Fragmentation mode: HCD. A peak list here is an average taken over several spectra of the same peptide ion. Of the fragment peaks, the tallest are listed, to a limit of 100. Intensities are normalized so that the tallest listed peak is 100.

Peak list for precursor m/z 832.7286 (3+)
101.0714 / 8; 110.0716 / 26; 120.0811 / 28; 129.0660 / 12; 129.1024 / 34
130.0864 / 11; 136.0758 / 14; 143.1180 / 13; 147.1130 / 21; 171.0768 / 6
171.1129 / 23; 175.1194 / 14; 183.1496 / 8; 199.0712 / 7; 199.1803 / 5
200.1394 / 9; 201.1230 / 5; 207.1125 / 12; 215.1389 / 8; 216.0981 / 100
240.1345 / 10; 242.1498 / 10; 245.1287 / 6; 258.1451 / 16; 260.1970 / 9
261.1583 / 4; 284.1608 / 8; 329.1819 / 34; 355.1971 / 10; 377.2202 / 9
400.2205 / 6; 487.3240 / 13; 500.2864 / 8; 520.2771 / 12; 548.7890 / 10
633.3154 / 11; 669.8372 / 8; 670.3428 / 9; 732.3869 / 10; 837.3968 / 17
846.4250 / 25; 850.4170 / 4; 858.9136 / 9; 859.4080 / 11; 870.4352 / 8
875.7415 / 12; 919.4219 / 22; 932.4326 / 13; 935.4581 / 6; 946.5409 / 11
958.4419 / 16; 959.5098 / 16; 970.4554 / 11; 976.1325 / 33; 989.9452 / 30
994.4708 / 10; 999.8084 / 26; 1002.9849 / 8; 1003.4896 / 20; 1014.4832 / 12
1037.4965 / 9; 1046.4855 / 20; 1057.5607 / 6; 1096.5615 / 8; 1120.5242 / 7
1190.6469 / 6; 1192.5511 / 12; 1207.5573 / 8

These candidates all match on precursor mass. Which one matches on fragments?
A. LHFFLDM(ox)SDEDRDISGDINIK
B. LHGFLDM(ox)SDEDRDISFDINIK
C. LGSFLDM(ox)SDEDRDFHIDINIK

C.

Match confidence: 99%
Peak identities:
110.0716: imm(H)
120.0811: imm(F)
129.1024: y1-H2O
130.0864: y1-NH3
143.1180: a2
147.1130: y1
171.1129: b2
240.1345: b3-H2O
258.1451: b3
260.1970: y2
487.3240: y4
500.2864: y8++
548.7890: y9-H2O++
858.9136: y14++
859.4080: y14++ isotope
932.4326: y15++
989.9452: y16++
1014.4832: y17-CH4SO++
1046.4855: y17++